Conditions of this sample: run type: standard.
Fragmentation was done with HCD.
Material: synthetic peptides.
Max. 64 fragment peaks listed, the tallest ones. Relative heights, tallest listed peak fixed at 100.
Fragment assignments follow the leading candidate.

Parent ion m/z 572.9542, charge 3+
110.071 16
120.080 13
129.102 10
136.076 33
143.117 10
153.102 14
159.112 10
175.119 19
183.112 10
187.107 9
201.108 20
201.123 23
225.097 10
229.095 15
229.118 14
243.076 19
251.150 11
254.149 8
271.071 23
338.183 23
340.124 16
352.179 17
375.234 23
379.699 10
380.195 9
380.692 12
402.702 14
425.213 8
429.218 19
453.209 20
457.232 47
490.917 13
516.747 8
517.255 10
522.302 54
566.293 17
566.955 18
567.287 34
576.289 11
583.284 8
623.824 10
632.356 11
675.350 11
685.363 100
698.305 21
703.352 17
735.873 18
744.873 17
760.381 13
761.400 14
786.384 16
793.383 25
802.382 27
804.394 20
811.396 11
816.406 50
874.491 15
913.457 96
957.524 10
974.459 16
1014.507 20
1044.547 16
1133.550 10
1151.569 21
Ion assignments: y1 +R (175.119), y3 +SI (375.234), y4 +F (522.302), y5 +Y (685.363), y6 +M (816.406), y7 +P (913.457), y7^2 (457.232), y8 +T (1014.507), y9 +H (1151.569), y9^2 (576.289), y12^2 +SHL (744.873), y13^2 +D (802.382), b2 +LD (229.118), b4 +SH (453.209), b5 +L (566.293), b6 +H (703.352), b6^2 (352.179), b7 +T (804.394), b7^2 (402.702), b9^2 +PM (516.747), y9-H2O (1133.550), y10-H2O^2 (623.824), y12-H2O^2 (735.873), y13-H2O^2 (793.383), b7-H2O (786.384), a2 (201.123), a4 (425.213), parent-H2O^3 (566.955), parent-NH3^3 (567.287), internal SH (225.097), internal HL (251.150), internal SHL (338.183), internal DSH (340.124), Imm-H (110.071), Imm-F (120.080), Imm-Y (136.076)
Assignment: LDSHLHTPMYFSIR
How sure: high
Formula: C78H117N21O21S; Mass error: -2.7 ppm; Bonds covered: 11 of 13; Residues the ladder does not order: S3-H4, S12-I13